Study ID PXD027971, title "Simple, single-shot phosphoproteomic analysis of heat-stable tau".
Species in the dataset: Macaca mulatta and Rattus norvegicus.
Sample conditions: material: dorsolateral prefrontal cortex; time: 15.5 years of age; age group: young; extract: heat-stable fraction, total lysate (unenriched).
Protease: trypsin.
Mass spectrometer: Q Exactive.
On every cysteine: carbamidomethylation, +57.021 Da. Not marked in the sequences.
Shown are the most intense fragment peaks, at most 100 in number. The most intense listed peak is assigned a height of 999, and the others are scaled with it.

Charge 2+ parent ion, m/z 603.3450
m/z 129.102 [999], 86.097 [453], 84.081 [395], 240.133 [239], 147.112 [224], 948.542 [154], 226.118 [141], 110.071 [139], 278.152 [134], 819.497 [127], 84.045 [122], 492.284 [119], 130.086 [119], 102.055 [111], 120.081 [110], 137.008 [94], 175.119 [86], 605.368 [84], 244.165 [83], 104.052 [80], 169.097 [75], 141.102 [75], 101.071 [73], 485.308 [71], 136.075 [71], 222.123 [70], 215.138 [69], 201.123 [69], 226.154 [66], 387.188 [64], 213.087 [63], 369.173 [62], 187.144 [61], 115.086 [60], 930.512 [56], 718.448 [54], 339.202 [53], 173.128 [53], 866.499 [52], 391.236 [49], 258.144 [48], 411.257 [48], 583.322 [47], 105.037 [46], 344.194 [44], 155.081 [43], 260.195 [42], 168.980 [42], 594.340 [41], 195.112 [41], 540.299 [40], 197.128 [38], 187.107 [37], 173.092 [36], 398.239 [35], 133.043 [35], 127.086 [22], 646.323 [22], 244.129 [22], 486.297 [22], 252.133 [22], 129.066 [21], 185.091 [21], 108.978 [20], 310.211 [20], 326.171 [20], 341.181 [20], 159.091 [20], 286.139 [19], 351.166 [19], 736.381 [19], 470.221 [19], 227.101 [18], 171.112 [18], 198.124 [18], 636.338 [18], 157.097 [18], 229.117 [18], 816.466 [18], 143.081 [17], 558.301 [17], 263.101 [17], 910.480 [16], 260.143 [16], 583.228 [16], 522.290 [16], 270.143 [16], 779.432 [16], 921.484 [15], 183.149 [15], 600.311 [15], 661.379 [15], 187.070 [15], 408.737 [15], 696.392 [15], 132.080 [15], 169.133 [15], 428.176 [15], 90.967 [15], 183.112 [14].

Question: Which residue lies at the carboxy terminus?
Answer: Lysine, K.

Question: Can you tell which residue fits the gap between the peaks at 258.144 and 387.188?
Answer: A residue mass of 129.043, that of glutamate (E), matches the observed gap of 129.044.

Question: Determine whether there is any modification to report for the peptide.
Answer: No, none to report.

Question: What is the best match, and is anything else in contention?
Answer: EKETLITIMK - 99%

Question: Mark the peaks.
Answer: 147.11 = y1 +K, 278.15 = y2 +M, 391.24 = y3 +I, 492.28 = y4 +T, 605.37 = y5 +I, 718.45 = y6 +L, 819.50 = y7 +T, 948.54 = y8 +E, 258.14 = b2 +EK, 387.19 = b3 +E, 129.10 = y1-18, 130.09 = y1-17, 260.14 = y2-18, 240.13 = b2-18, 369.17 = b3-18, 470.22 = b4-18, 696.39 = b6-18, 102.06 = a1, 594.34 = prec-18^2, 84.05 = immonium E-18, 84.08 = immonium K-17, 86.10 = immonium L/I, 104.05 = immonium M

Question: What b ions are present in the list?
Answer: b2 and b3.

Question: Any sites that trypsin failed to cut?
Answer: The count is 1, after K2.

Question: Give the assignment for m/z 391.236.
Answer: Identity of m/z 391.236: y3 - the last 3 residues (IMK), charge 1+.